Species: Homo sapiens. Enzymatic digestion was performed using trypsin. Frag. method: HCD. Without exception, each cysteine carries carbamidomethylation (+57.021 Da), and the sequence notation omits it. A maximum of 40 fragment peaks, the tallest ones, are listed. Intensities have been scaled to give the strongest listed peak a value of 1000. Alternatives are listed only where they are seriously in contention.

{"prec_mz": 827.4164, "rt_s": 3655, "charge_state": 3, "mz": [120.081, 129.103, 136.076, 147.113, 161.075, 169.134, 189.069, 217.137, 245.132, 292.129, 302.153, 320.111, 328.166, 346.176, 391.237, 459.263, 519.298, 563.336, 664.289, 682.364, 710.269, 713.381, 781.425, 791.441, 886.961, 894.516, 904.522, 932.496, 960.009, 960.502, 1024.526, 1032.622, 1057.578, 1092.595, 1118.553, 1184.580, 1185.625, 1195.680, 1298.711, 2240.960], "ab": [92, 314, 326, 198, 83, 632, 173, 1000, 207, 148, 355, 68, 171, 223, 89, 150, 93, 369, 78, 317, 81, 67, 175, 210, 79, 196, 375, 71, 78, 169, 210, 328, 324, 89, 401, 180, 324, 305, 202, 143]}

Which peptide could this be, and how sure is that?
IMGMEFSEEKIQYLVYQMLK [0.99]

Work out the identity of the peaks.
[(120.081, "immonium F"), (129.103, "y1-H2O"), (136.076, "immonium Y"), (147.113, "y1"), (161.075, "int MG-CO"), (189.069, "int MG"), (217.137, "a2"), (245.132, "b2"), (292.129, "int QY"), (302.153, "b3"), (320.111, "int MGM"), (391.237, "y3"), (519.298, "y4"), (682.364, "y5"), (781.425, "y6"), (894.516, "y7"), (960.009, "y15(2+)"), (960.502, "y15(2+) M+1"), (1024.526, "y16(2+)"), (1057.578, "y8"), (1118.553, "y18(2+)"), (1185.625, "y9"), (1298.711, "y10")]

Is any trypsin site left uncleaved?
1, after K10.

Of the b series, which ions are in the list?
b2 and b3.

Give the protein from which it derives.
Mitogen-activated protein kinase 13 (MAPK13, O15264), residues 117 to 136.

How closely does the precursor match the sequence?
Calc. m/z 827.4140, error +2.9 ppm.